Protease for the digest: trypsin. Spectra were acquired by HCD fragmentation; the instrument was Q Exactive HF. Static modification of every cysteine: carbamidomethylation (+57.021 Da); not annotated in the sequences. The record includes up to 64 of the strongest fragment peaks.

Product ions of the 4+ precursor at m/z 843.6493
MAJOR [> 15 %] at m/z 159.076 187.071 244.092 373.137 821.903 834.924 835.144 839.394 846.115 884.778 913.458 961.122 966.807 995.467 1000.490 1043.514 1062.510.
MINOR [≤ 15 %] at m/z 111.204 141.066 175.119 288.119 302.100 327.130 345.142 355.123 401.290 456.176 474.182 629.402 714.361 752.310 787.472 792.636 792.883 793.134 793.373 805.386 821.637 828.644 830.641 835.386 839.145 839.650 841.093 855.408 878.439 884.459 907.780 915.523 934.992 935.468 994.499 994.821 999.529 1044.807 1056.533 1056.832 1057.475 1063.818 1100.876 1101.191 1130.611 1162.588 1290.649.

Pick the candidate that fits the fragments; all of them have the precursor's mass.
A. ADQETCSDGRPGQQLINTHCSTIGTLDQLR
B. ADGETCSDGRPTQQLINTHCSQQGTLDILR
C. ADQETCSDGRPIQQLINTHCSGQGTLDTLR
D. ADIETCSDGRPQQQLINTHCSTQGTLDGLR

Final answer: B, ADGETCSDGRPTQQLINTHCSQQGTLDILR. Matched b and y ions per candidate: 5 for A, 23 for B, 4 for C and 3 for D.

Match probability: 99%
Peak identities:
159.076 → a(2)
175.119 → y(1)
187.071 → b(2)
244.092 → b(3)
288.119 → GET internal
302.100 → DGE internal
345.142 → a(4)
355.123 → b(4)-H2O
373.137 → b(4)
401.290 → y(3)
456.176 → b(5)-H2O
474.182 → b(5)
629.402 → y(5)
714.361 → y(12)++
752.310 → b(14)++
787.472 → y(7)
821.903 → y(14)++
839.145 → p-H2O++++
839.394 → p-NH3++++
839.650 → p-NH3++++ isotope
846.115 → y(22)+++
878.439 → y(15)++
884.459 → y(23)+++
913.458 → y(24)+++
915.523 → y(8)
934.992 → y(16)++
966.807 → y(25)+++
1000.490 → y(26)+++
1043.514 → y(27)+++
1062.510 → y(28)+++
1130.611 → y(10)
1290.649 → y(11)